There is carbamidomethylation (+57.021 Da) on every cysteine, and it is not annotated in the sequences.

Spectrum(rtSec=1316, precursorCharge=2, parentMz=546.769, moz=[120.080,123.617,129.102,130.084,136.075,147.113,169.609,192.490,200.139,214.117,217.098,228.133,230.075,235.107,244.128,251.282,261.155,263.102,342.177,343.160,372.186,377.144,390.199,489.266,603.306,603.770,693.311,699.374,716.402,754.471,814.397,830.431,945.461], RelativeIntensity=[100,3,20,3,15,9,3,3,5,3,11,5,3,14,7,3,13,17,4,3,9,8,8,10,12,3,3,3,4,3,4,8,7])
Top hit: FDNLNVENK
Estimated confidence: very high, 99%
Modified residues: none
Molecular formula: C47H73N13O17
Matched intensity: 85%
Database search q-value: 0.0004
Precursor neutral mass: 1091.523 Da
Peak identities: [(147.113, "y1"), (261.155, "y2"), (390.199, "y3"), (489.266, "y4"), (603.306, "y5"), (716.402, "y6"), (830.431, "y7"), (945.461, "y8"), (263.102, "b2"), (377.144, "b3"), (129.102, "y1-H2O"), (130.084, "y1-NH3"), (244.128, "y2-NH3"), (372.186, "y3-H2O"), (699.374, "y6-NH3"), (235.107, "a2"), (200.139, "internal NL-CO"), (214.117, "internal NV"), (228.133, "internal NL"), (230.075, "internal DN"), (342.177, "internal NLN"), (343.160, "internal DNL"), (120.080, "F immonium")]

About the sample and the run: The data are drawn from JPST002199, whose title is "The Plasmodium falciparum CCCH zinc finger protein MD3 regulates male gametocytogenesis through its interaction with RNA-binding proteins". Digestion was done with trypsin. The method of fragmentation was HCD.